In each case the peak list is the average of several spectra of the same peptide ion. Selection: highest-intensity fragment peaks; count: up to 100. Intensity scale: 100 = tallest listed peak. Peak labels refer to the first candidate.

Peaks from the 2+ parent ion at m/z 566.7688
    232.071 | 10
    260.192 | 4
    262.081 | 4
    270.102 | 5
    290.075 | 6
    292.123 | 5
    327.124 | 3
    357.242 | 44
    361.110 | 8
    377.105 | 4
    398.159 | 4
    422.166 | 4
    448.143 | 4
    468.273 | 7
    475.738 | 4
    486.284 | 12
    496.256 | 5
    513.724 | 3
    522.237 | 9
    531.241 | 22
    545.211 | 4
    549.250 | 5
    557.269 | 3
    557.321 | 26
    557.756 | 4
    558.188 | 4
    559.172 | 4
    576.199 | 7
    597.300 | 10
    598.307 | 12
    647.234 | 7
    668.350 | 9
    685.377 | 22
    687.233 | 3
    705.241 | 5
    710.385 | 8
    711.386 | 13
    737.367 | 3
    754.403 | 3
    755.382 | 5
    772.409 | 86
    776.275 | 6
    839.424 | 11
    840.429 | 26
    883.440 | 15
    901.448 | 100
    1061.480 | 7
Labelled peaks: 260.192 -> y2, 357.242 -> y3, 486.284 -> y4, 557.321 -> y5, 685.377 -> y6, 772.409 -> y7, 901.448 -> y8, 1061.480 -> y9, 531.241 -> y9++, 232.071 -> b2, 361.110 -> b3, 448.143 -> b4, 576.199 -> b5, 647.234 -> b6, 776.275 -> b7, 468.273 -> y4-H2O, 668.350 -> y6-NH3, 754.403 -> y7-H2O, 755.382 -> y7-NH3, 883.440 -> y8-H2O, 522.237 -> y9-H2O++, 558.188 -> b5-H2O, 559.172 -> b5-NH3, 557.756 -> precursor-H2O++, 262.081 -> internal C(+57.02)E-CO, 290.075 -> internal C(+57.02)E, 377.105 -> internal C(+57.02)ES
Best hit: AC(+57.02)ESQAEPLK (secure, 99%)
Elemental formula: C46H77N13O18S
Calculated mass: 1131.5230 Da
Matched intensity: 76%

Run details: Taxon: Zea mays. Peptides were fragmented with CID.